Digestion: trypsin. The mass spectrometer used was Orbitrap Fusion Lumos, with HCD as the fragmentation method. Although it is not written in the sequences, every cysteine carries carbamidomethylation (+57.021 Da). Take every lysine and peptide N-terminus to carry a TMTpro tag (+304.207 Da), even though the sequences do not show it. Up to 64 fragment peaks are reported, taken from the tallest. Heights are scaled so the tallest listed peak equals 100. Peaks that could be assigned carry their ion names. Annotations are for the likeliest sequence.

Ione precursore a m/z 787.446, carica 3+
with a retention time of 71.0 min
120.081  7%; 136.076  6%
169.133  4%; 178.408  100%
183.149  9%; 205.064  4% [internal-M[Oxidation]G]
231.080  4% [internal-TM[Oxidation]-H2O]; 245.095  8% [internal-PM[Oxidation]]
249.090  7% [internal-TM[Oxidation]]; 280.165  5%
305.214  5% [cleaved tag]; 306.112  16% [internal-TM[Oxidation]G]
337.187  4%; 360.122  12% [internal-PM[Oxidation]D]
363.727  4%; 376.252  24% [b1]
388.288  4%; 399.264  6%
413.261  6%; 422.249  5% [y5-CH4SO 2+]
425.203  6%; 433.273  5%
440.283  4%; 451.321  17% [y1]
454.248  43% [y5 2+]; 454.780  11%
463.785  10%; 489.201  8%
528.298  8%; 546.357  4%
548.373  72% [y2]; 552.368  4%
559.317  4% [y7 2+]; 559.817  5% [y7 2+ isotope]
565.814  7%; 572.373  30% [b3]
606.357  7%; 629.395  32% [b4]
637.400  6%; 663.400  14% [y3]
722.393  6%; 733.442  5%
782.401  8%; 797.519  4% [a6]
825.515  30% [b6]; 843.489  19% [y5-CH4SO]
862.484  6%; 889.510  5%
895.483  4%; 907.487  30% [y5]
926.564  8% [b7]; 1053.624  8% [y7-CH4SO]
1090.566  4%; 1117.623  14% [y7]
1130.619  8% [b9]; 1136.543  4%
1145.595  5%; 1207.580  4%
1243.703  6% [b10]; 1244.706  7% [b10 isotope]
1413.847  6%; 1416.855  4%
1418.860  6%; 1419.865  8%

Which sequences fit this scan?
APVGPVTM[Oxidation]GLPLPM[Oxidation]DPK, probability 99%